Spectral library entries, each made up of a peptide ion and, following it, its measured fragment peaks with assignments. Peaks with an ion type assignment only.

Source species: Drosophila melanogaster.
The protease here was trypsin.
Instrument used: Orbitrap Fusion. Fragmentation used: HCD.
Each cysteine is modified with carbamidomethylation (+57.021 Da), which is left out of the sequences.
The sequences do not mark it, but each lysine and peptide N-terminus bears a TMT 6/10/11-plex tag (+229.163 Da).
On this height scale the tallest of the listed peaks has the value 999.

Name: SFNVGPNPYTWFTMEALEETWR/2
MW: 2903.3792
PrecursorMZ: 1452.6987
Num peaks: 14
175.119 295 y1
230.170 479 tag ion
317.202 343 b1
462.244 174 y3
464.271 345 b2
550.319 279 a3
578.313 999 b3
591.287 239 y4
649.387 465 a4
677.381 468 b4
734.403 522 b5
945.498 348 b7
1412.646 140 y11
1598.730 157 y12
Est. probability: 0.99

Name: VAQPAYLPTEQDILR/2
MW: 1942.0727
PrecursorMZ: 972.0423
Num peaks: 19
136.076 268 Y immonium
175.119 504 y1
230.170 999 tag ion
301.243 233 a1
328.151 73 internal-PTE
329.238 400 b1
372.280 90 a2
400.275 474 b2
401.287 358 y3
456.209 84 internal-PTEQ
500.340 109 a3
528.334 427 b3
571.234 185 internal-PTEQD
644.373 129 y5
684.319 79 internal-PTEQDI
696.422 129 b5
831.487 83 a6
859.489 139 b6
1415.748 157 y12
Est. probability: 0.99